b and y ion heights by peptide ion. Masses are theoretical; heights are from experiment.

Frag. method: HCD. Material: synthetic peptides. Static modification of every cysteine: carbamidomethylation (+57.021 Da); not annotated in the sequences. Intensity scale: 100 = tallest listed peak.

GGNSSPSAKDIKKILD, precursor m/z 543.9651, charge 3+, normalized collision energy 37
115.050 31 b2
134.045 24 y1
229.093 14 b3
247.129 30 y2
316.125 8 b4
360.213 3 y3
365.247 31 y6^2
422.761 3 y7^2
486.808 5 y8^2
488.308 17 y4
522.327 8 y9^2
565.843 18 y10^2
614.369 100 y11^2
616.403 18 y5
657.885 22 y12^2
701.401 26 y13^2
729.487 8 y6
758.422 5 y14^2
844.514 12 y7
972.609 6 y8
1043.646 4 y9
1130.678 4 y10
1227.731 4 y11

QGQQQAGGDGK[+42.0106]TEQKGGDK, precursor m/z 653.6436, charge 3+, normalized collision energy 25
147.113 2 y1
186.087 4 b2
314.146 12 b3
431.717 4 y8^2
442.204 6 b4
516.770 2 y9^2
545.280 15 y10^2
570.263 2 b5
602.794 4 y11^2
631.305 11 y12^2
632.336 2 y6
659.815 86 y13^2
695.334 100 y14^2
759.363 42 y15^2
823.392 24 y16^2
862.427 4 y8
870.370 3 b9
887.422 5 y17^2
906.909 2 b18^2
915.932 10 y18^2

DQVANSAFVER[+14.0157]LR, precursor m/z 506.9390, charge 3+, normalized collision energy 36
175.119 14 y1
229.664 4 y3^2
244.093 50 b2
288.203 3 y2
343.161 4 b3
417.253 5 y6^2
452.772 7 y7^2
458.320 4 y3
496.288 17 y8^2
553.309 32 y9^2
587.362 2 y4
588.828 100 y10^2
638.362 69 y11^2
686.431 3 y5
833.499 2 y6
991.568 1 y8

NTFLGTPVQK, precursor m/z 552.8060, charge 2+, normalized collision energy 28
147.113 8 y1
216.098 48 b2
275.171 11 y2
363.166 34 b3
374.240 1 y3
445.261 2 y8^2
471.293 46 y4
476.250 4 b4
572.340 11 y5
629.362 100 y6
634.320 2 b6
742.446 73 y7
889.514 61 y8
990.562 1 y9